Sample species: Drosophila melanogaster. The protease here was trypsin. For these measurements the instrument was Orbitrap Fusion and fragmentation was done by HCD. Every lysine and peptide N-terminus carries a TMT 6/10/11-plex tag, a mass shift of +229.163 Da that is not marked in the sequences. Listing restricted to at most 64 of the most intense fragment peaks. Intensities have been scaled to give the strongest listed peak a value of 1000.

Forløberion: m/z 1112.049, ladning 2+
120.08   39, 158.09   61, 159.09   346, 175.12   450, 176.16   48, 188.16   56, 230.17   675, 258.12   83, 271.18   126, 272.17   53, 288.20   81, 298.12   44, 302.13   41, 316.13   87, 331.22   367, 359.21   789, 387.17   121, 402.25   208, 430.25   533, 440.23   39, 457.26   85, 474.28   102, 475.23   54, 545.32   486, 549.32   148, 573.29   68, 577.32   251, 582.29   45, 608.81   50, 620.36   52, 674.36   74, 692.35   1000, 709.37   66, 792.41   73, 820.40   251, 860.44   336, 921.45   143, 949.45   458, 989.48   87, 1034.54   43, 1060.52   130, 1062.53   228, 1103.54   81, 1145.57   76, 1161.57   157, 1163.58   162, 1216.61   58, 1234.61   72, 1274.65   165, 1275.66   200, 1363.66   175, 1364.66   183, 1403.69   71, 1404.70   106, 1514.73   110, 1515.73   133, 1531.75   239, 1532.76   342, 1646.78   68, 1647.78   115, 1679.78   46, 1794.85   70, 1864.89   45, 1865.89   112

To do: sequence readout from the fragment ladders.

At charge 2+, a precursor m/z of 1112.049 gives a neutral mass of 2222.083 Da.

The y ladder begins at 19.018 (water plus a proton) and is read from the C-terminus:
y1 175.12: +156.10 = R
y2 288.20: +113.08 = L/I
y3 474.28: +186.08 = W
y4 545.32: +71.04 = A
y5 674.36: +129.04 = E
y6 860.44: +186.08 = W
y7 989.48: +129.04 = E
y8 1060.52: +71.04 = A
y9 1161.57: +101.05 = T
y10 1274.65: +113.08 = L/I
y11 1403.69: +129.04 = E
y12 1531.75: +128.06 = Q
y13 1646.78: +115.03 = D
y15 1864.89: +218.11 = a gap that may be A + F (this step gives no order)
Whole peptide (MH+) minus the last y ion: 358.20 = E with the terminal +229.16

b series read N-terminus first; origin at a proton (1.007):
b1 359.21: +358.20 = E with the terminal +229.16
b2 430.25: +71.04 = A
b3 577.32: +147.07 = F
b4 692.35: +115.03 = D
b5 820.40: +128.05 = Q
b6 949.45: +129.05 = E
b7 1062.53: +113.08 = L/I
b8 1163.58: +101.05 = T
b9 1234.61: +71.03 = A
b10 1363.66: +129.05 = E

matched_peptide = EAFDQELTAEWEAWLR; calculated_mass = 2222.085 Da. The masses do not tell L from I, so that choice is not read from the ladders.

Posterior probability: 0.99
Peak annotations: [(120.08, "Imm-F"), (158.09, "y1-NH3"), (159.09, "Imm-W"), (175.12, "y1"), (230.17, "whole tag"), (258.12, "internal AW"), (271.18, "y2-NH3"), (288.20, "y2"), (298.12, "internal EW-H2O"), (302.13, "internal TAE"), (316.13, "internal EW"), (331.22, "a1"), (359.21, "b1"), (387.17, "internal AEW"), (402.25, "a2"), (430.25, "b2"), (457.26, "y3-NH3"), (474.28, "y3"), (545.32, "y4"), (549.32, "a3"), (577.32, "b3"), (674.36, "y5"), (692.35, "b4"), (792.41, "a5"), (820.40, "b5"), (860.44, "y6"), (921.45, "a6"), (949.45, "b6"), (989.48, "y7"), (1034.54, "a7"), (1060.52, "y8"), (1062.53, "b7"), (1103.54, "p-NH3²⁺"), (1145.57, "b8-H2O"), (1161.57, "y9"), (1163.58, "b8"), (1216.61, "b9-H2O"), (1234.61, "b9"), (1274.65, "y10"), (1275.66, "y10 M+1"), (1363.66, "b10"), (1364.66, "b10 M+1"), (1403.69, "y11"), (1404.70, "y11 M+1"), (1514.73, "y12-NH3"), (1515.73, "y12-NH3 M+1"), (1531.75, "y12"), (1532.76, "y12 M+1"), (1646.78, "y13"), (1647.78, "y13 M+1"), (1864.89, "y15")]